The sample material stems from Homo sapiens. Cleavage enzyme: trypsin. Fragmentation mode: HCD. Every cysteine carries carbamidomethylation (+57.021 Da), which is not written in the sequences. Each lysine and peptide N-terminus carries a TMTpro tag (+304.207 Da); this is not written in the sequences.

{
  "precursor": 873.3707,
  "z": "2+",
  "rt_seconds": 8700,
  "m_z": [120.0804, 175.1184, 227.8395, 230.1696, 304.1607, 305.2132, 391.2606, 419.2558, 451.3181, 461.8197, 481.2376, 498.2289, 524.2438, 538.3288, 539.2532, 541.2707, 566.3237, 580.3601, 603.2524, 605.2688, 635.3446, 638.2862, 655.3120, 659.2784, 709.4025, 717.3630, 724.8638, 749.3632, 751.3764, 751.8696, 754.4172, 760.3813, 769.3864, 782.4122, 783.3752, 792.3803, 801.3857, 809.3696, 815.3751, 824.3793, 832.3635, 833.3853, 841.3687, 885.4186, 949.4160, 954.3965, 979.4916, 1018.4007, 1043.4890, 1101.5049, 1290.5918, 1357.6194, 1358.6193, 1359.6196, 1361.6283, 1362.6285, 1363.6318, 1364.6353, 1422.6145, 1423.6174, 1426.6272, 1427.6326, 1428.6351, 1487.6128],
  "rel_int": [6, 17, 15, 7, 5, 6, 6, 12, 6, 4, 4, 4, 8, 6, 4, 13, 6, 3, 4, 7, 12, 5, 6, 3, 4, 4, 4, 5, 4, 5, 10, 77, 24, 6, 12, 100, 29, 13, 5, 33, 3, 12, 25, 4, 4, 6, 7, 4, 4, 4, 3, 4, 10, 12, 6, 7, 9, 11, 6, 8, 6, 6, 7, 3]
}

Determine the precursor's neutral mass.
The m/z less the proton mass (1.00728), all multiplied by 2, is 1744.727 Da.

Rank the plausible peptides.
1. NFS[Phospho]FM[Oxidation]NPGM[Oxidation]ER (high)

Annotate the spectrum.
824.3793  parent-H3PO4 2+
841.3687  parent-CH4SO 2+
175.1184  y1
541.2707  y5-CH4SO
419.2558  b1
635.3446  b3-H3PO4
605.2688  y5
566.3237  b2
391.2606  a1
305.2132  whole tag
538.3288  a2
120.0804  imm F
655.3120  y6-CH4SO
782.4122  b4-H3PO4
304.1607  y2
1043.4890  b6-H3PO4
949.4160  y8-CH4SO

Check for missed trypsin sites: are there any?
No site was missed.

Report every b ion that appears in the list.
b1 and b2.

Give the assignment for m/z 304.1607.
You are looking at y2 at m/z 304.1607, which corresponds to the last 2 residues (ER), charge 1+.

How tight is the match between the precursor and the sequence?
The m/z should be 873.3710 in theory, so the error is -0.4 ppm.